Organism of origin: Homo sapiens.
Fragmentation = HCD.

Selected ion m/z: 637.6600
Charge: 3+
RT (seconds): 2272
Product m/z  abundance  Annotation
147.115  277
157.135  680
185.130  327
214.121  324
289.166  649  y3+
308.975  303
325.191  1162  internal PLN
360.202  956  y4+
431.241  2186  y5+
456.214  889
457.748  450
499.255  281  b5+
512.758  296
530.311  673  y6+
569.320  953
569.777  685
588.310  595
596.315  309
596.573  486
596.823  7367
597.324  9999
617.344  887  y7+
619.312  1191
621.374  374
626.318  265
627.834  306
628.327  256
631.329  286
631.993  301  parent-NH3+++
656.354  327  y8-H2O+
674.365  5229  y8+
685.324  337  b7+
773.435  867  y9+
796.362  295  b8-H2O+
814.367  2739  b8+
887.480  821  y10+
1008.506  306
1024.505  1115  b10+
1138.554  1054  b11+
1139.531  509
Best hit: TPTQAGEEPLNVGSVAAGGR, confident
Modifications: none
Mass error: +4.6 ppm
Backbone bonds with an ion: 11 of 19
From protein: Histidine--tRNA ligase, mitochondrial (HARS2, P49590)
Residues: 344-363
Protein's organism: Homo sapiens
Order taken from the database: T1-A5, G6-E7, P9-L10, G18-R20